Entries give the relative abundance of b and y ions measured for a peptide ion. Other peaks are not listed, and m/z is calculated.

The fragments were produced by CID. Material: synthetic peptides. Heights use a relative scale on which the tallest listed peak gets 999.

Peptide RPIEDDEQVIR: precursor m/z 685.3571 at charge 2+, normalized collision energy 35
254.161 43 (b2)
288.203 18 (y2)
322.690 1 (y5++)
367.245 17 (b3)
380.203 4 (y6++)
387.271 17 (y3)
428.196 17 (b7++)
492.225 56 (b8++)
496.288 124 (b4)
502.238 5 (y8++)
515.330 257 (y4)
541.759 49 (b9++)
598.301 29 (b10++)
607.307 78 (y10++)
611.315 465 (b5)
644.373 999 (y5)
726.342 813 (b6)
759.400 581 (y6)
855.384 188 (b7)
874.427 143 (y7)
983.443 119 (b8)
1003.469 98 (y8)
1082.511 170 (b9)
1116.553 116 (y9)
1195.595 235 (b10)
1213.606 357 (y10)

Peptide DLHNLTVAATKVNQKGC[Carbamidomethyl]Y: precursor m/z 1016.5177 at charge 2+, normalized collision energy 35
342.112 47 (y2)
366.177 178 (b3)
399.133 21 (y3)
468.251 7 (b9++)
480.220 213 (b4)
518.775 14 (b10++)
527.228 205 (y4)
549.274 13 (y9++)
593.304 416 (b5)
620.311 39 (y11++)
632.356 37 (b12++)
655.287 54 (y5)
689.378 40 (b13++)
694.352 245 (b6)
720.369 13 (y13++)
753.407 116 (b14++)
769.330 433 (y6)
793.420 184 (b7)
817.455 662 (b15++)
833.933 234 (y15++)
845.965 439 (b16++)
864.457 357 (b8)
868.398 539 (y7)
902.462 681 (y16++)
925.981 694 (b17++)
935.495 429 (b9)
959.004 981 (y17++)
996.493 422 (y8)
1036.542 161 (b10)
1097.541 474 (y9)
1164.637 142 (b11)
1168.578 587 (y10)
1239.615 999 (y11)
1263.706 355 (b12)
1338.683 362 (y12)
1377.749 197 (b13)
1439.731 491 (y13)
1505.807 150 (b14)
1552.815 145 (y14)
1633.902 35 (b15)
1666.858 84 (y15)
1690.923 11 (b16)

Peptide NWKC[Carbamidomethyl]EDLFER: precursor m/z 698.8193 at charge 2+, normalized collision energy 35
301.130 135 (b2)
304.162 26 (y2)
404.695 2 (y6++)
417.166 2 (b6++)
429.224 23 (b3)
451.230 87 (y3)
473.708 1 (b7++)
484.711 10 (y7++)
547.242 3 (b8++)
548.758 546 (y8++)
564.314 407 (y4)
589.255 75 (b4)
641.798 259 (y9++)
679.341 144 (y5)
718.298 29 (b5)
808.384 220 (y6)
833.325 214 (b6)
946.409 25 (b7)
968.414 999 (y7)
1093.477 12 (b8)
1096.509 379 (y8)
1222.520 36 (b9)

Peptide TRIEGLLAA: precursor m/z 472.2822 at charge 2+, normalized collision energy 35
161.092 76 (y2)
258.156 8 (b2)
274.176 68 (y3)
279.156 1 (b5++)
335.698 2 (b6++)
371.240 51 (b3)
387.260 4 (y4)
392.240 63 (b7++)
427.758 999 (b8++)
444.282 17 (y5)
500.283 24 (b4)
557.304 3 (b5)
573.324 4 (y6)
670.388 132 (b6)
686.408 10 (y7)
783.472 249 (b7)
854.509 20 (b8)

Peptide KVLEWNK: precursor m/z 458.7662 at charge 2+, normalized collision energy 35
147.113 33 (y1)
228.171 67 (b2)
261.156 46 (y2)
288.642 6 (y4++)
328.692 3 (b5++)
341.255 61 (b3)
345.184 5 (y5++)
394.719 16 (y6++)
447.235 217 (y3)
470.297 78 (b4)
576.278 147 (y4)
656.377 51 (b5)
689.362 983 (y5)
770.420 86 (b6)
788.430 999 (y6)

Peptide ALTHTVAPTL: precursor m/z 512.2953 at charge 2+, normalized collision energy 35
185.128 8 (b2)
233.150 37 (y2)
286.176 3 (b3)
312.179 130 (b6++)
330.202 633 (y3)
347.698 1 (b7++)
396.224 64 (b8++)
401.239 172 (y4)
420.235 2 (y8++)
423.235 14 (b4)
446.748 369 (b9++)
476.777 3 (y9++)
500.308 8 (y5)
524.283 7 (b5)
601.356 5 (y6)
623.351 203 (b6)
694.388 999 (b7)
738.414 5 (y7)
791.441 35 (b8)
839.462 41 (y8)
892.489 139 (b9)
952.546 1 (y9)

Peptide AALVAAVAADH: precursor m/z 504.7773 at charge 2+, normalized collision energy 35
143.081 3 (b2)
156.077 36 (y1)
256.166 259 (b3)
271.104 99 (y2)
292.145 1 (y6++)
342.141 532 (y3)
355.234 393 (b4)
377.198 12 (y8++)
413.178 536 (y4)
426.271 399 (b5)
433.740 249 (y9++)
469.259 53 (y10++)
497.308 275 (b6)
512.246 321 (y5)
583.283 573 (y6)
596.377 473 (b7)
654.321 999 (y7)
667.414 512 (b8)
738.451 123 (b9)
753.389 345 (y8)
853.478 45 (b10)
866.473 124 (y9)
937.510 2 (y10)

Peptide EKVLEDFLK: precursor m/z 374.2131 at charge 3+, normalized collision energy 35
147.113 29 (y1)
179.110 1 (b3++)
204.136 2 (y3++)
260.197 140 (y2)
300.174 6 (b5++)
326.171 19 (y5++)
357.213 48 (b3)
407.265 3 (y3)
431.221 4 (b7++)
432.247 4 (y7++)
470.297 5 (b4)
496.295 11 (y8++)
522.292 999 (y4)
599.340 8 (b5)
651.335 155 (y5)

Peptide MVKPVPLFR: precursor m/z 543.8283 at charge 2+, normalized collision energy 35
175.119 8 (y1)
231.116 23 (b2)
266.666 4 (y4++)
278.170 1 (b5++)
316.200 2 (y5++)
322.187 3 (y2)
359.211 26 (b3)
364.726 21 (y6++)
383.238 4 (b7++)
428.774 467 (y7++)
435.271 5 (y3)
456.264 12 (b4)
478.308 22 (y8++)
532.324 80 (y4)
555.332 16 (b5)
631.393 20 (y5)
652.385 3 (b6)
728.445 999 (y6)
765.469 4 (b7)
856.540 73 (y7)
912.538 8 (b8)
955.609 10 (y8)

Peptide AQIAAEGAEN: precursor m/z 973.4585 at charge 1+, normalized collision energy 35
384.224 14 (b4)
390.162 6 (y4)
455.261 24 (b5)
519.205 101 (y5)
584.304 202 (b6)
590.242 147 (y6)
641.325 87 (b7)
661.279 92 (y7)
712.362 468 (b8)
774.363 93 (y8)
841.405 999 (b9)
902.421 2 (y9)